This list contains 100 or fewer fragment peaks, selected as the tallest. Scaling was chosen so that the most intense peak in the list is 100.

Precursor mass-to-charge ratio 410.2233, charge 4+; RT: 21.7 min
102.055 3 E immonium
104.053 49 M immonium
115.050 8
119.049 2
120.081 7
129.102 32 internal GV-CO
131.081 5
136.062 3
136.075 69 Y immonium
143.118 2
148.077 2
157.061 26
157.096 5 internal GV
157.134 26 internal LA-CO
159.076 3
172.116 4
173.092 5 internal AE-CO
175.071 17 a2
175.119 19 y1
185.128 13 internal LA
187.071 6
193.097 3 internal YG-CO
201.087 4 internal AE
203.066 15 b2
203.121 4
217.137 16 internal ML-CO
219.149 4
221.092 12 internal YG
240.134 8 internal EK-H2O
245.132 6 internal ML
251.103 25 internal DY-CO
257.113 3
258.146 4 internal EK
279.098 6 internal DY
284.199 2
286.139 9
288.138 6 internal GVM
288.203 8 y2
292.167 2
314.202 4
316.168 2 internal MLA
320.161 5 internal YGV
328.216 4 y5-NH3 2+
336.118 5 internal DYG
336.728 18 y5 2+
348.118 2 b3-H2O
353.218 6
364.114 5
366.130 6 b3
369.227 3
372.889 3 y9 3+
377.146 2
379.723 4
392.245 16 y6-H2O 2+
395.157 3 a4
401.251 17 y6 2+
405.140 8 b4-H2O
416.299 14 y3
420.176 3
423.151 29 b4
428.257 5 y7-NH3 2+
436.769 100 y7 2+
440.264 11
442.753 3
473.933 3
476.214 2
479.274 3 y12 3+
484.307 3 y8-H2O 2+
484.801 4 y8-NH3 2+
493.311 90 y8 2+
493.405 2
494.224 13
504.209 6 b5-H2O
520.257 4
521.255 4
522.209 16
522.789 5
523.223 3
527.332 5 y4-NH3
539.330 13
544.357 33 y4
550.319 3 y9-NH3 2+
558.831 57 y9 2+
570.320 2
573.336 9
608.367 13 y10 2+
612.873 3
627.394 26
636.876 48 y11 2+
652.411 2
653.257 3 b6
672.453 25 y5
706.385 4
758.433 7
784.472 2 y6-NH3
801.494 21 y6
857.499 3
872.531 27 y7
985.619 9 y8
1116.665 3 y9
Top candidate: SDYGVMLAEKQKLR
Est. probability: 99%
Runners-up: n/a
Formula: C71H120N20O22S; Precursor mass error: +2.1 ppm; Intensity explained: 79%; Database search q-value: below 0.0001; Organism: Akkermansia muciniphila; Neutral mass: 1636.864 Da

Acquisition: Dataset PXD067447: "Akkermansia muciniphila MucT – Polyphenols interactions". Sample source (organism): Akkermansia muciniphila ATCC BAA-835. Sample details: strain: MucT (ATCC BAA-835); material: cells; medium: basal medium; treatment: vehicle control; time: 12 h. The peptides result from digestion with trypsin. For these measurements the instrument was Orbitrap Exploris 480 and fragmentation was done by HCD.